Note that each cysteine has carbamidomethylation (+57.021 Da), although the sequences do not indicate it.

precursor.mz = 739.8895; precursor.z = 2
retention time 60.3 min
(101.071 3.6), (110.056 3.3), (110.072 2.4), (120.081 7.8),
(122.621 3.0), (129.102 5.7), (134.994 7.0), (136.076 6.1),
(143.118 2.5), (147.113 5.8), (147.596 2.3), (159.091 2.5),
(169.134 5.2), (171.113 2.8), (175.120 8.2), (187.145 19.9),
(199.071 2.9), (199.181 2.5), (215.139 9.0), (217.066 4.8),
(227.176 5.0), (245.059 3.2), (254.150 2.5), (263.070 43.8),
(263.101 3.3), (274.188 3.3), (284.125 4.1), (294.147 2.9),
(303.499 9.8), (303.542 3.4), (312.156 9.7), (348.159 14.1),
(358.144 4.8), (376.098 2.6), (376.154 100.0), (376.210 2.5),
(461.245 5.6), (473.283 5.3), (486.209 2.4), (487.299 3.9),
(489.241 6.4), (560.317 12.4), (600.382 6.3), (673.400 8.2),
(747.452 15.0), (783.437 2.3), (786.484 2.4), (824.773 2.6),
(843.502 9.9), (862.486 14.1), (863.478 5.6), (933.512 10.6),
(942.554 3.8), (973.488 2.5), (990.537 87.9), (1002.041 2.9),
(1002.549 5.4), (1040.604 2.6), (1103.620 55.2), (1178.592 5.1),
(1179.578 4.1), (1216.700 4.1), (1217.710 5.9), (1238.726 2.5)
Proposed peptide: M[+15.9949]DIIGADFLNVVR
Est. probability: 0.99
Modified residues: oxidation on M1; Elemental formula: C65H107N17O20S; Error: +3.1 ppm; Cleavages seen: 10 of 12; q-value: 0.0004; Stretches of unproven order: M1-D2, N10-V11
Assignments: 376.154 -> b3, 990.537 -> y9, 1103.620 -> y10, 263.070 -> b2, 747.452 -> y6, 348.159 -> a3, 862.486 -> y7, 933.512 -> y8, 312.156 -> b3-CH4SO, 175.120 -> y1, 120.081 -> Imm-F, 489.241 -> b4, 600.382 -> y5, 1217.710 -> y11 isotope, 461.245 -> a4, 227.176 -> internal-II, 358.144 -> b3-H2O, 1216.700 -> y11, 487.299 -> y4, 274.188 -> y2, 263.101 -> internal-DF, 245.059 -> b2-H2O, 199.071 -> b2-CH4SO, 171.113 -> internal-IG, 199.181 -> internal-II-CO, 143.118 -> internal-IG-CO

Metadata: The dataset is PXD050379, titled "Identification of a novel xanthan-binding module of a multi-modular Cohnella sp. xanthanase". Sample origin: Cohnella sp. Sample conditions: strain: 56 VKM B-36720; genome: JAZDQE000000000; material: culture supernatant (secretome); extract: in-gel tryptic digest. Digestion protease: trypsin. MS instrument: Q Exactive HF | fragmentation: HCD.